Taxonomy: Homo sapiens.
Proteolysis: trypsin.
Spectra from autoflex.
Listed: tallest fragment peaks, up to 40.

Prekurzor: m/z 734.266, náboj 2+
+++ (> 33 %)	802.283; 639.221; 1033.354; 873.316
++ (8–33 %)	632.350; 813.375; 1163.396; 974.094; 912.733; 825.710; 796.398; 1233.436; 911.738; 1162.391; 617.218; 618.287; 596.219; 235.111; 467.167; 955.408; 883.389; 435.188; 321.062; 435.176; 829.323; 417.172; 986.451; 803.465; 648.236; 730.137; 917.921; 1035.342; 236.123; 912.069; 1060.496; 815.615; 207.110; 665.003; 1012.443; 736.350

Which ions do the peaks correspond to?
467.167 = y3 +C(cam)C(cam)K, 639.221 = y5 +GD, 802.283 = y6 +Y, 873.316 = y7 +A, 1033.354 = y8 +C(cam), 1162.391 = y9 +E, 1233.436 = y10 +A, 617.218 = y10^2+, 235.111 = b2 +SF, 435.188 = b4 +AE, 829.323 = b7 +C(cam)AY, 417.172 = b4-18, 648.236 = b6-18, 207.110 = a2

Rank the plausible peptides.
SFAEC(cam)AYGDC(cam)C(cam)K
Probability: 0.99

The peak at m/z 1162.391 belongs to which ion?
That's y9 at m/z 1162.391, in other words the last 9 residues (ECAYGDCCK), charge 1+.

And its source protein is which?
Disintegrin and metalloproteinase domain-containing protein 9 (ADAM9, Q13443), residues 451 to 462.

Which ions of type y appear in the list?
y3, y5, y6, y7, y8, y9 and y10.

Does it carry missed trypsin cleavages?
Count: 0.